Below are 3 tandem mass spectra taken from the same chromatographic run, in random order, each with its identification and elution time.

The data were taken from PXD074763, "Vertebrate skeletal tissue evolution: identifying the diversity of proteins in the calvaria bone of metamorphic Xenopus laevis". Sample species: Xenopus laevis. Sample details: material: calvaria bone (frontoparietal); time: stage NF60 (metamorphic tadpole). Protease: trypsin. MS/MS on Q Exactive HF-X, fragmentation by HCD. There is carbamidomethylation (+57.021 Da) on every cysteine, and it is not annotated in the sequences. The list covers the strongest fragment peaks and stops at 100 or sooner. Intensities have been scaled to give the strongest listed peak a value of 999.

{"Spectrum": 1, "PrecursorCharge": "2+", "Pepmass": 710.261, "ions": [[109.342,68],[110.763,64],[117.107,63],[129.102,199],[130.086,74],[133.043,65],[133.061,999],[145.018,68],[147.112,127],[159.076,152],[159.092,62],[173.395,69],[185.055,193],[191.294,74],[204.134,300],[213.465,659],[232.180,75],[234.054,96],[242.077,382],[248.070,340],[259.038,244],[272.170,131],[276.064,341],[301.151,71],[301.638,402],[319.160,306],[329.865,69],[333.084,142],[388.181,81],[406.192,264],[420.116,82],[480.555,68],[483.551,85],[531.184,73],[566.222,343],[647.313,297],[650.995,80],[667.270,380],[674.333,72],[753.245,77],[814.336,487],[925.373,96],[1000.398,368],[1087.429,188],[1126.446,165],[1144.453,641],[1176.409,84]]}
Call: DCGSGEFTCSN[Deamidated]GK
Estimated confidence: confident, 99%
Peaks accounted for: 129.102 (y1-H2O), 130.086 (y1-NH3), 133.043 (immonium C(cam)), 147.112 (y1), 204.134 (y2), 248.070 (a2), 276.064 (b2), 301.151 (y3-H2O), 319.160 (y3), 333.084 (b3), 388.181 (y4-H2O), 406.192 (y4), 420.116 (b4), 566.222 (y5), 667.270 (y6), 753.245 (b7), 814.336 (y7), 925.373 (y8-H2O), 1000.398 (y9), 1087.429 (y10), 1126.446 (y11-H2O), 1144.453 (y11)
Retention time: 17.9 min

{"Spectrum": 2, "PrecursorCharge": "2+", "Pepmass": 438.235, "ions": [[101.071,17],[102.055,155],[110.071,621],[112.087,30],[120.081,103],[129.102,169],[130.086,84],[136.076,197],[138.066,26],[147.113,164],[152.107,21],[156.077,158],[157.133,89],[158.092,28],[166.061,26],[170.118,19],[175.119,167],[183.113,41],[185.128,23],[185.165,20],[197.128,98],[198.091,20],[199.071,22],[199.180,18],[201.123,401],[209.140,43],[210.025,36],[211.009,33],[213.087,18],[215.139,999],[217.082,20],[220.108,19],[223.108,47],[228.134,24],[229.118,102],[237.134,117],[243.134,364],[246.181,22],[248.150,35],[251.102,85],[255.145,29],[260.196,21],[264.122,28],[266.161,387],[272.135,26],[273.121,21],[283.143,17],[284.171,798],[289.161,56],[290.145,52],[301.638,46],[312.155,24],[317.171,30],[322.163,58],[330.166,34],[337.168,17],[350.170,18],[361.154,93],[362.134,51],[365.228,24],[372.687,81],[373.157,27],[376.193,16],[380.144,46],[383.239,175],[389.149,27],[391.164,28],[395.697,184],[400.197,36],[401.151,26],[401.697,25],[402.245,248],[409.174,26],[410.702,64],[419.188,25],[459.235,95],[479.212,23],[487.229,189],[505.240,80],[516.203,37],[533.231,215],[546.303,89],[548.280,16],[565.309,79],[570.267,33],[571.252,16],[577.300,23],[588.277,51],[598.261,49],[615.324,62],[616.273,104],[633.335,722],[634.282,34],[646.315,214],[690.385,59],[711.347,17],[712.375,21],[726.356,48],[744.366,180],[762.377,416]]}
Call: LESYVHK
Estimated confidence: confident, 99%
Peaks accounted for: 102.055 (immonium E), 110.071 (immonium H), 129.102 (y1-H2O), 130.086 (y1-NH3), 136.076 (immonium Y), 147.113 (y1), 199.071 (int ES-H2O), 209.140 (int VH-CO), 215.139 (a2), 217.082 (int ES), 223.108 (int SY-CO), 237.134 (int VH), 243.134 (b2), 251.102 (int SY), 266.161 (y2-H2O), 284.171 (y2), 312.155 (b3-H2O), 317.171 (y5^2), 330.166 (b3), 350.170 (int SYV), 362.134 (int ESY-H2O), 365.228 (y3-H2O), 372.687 (y6-H2O^2), 380.144 (int ESY), 383.239 (y3), 400.197 (int YVH), 479.212 (int ESYV), 487.229 (int SYVH), 546.303 (y4), 615.324 (y5-H2O), 633.335 (y5), 711.347 (b6-H2O), 744.366 (y6-H2O), 762.377 (y6)
Retention time: 20.4 min

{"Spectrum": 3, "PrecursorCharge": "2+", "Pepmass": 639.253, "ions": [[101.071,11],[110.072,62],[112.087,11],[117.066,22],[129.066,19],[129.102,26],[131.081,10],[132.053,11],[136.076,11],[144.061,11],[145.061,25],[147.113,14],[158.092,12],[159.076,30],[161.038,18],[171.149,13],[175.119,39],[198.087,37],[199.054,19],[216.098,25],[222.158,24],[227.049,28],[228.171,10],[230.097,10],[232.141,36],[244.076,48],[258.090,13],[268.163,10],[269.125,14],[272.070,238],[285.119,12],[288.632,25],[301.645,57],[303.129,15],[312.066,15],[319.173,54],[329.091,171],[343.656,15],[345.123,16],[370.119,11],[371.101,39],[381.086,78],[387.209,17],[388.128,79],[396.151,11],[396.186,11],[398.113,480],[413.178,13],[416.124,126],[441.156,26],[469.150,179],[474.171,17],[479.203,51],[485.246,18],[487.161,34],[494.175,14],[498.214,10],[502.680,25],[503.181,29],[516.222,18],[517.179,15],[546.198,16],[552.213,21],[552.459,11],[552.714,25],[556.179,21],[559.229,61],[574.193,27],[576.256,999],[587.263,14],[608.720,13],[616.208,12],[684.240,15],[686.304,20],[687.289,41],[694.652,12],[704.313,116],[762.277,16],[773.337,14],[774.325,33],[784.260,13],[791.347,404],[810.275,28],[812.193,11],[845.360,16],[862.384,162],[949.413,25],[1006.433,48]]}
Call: CQ[Ammonia-loss]GSASQPCSGR
Estimated confidence: probable, 90%
Peaks accounted for: 101.071 (immonium Q), 112.087 (immonium R-NH3), 117.066 (int GS-CO), 131.081 (int SA-CO), 145.061 (int GS), 158.092 (y1-NH3), 159.076 (int SA), 175.119 (y1), 198.087 (int SQ-H2O), 216.098 (int SQ), 230.097 (int PC-CO), 232.141 (y2), 244.076 (a2), 258.090 (int PC), 272.070 (b2), 303.129 (int GSAS), 312.066 (b3-NH3), 319.173 (y3), 329.091 (b3), 343.656 (y6-H2O^2), 345.123 (int PCS), 388.128 (a4), 398.113 (b4-H2O), 416.124 (b4), 469.150 (b5-H2O), 479.203 (y4), 487.161 (b5), 546.198 (a6), 556.179 (b6-H2O), 574.193 (b6), 576.256 (y5), 684.240 (b7-H2O), 686.304 (y6-H2O), 687.289 (y6-NH3), 704.313 (y6), 773.337 (y7-H2O), 774.325 (y7-NH3), 791.347 (y7), 845.360 (y8-NH3), 862.384 (y8), 949.413 (y9), 1006.433 (y10)
Retention time: 15.2 min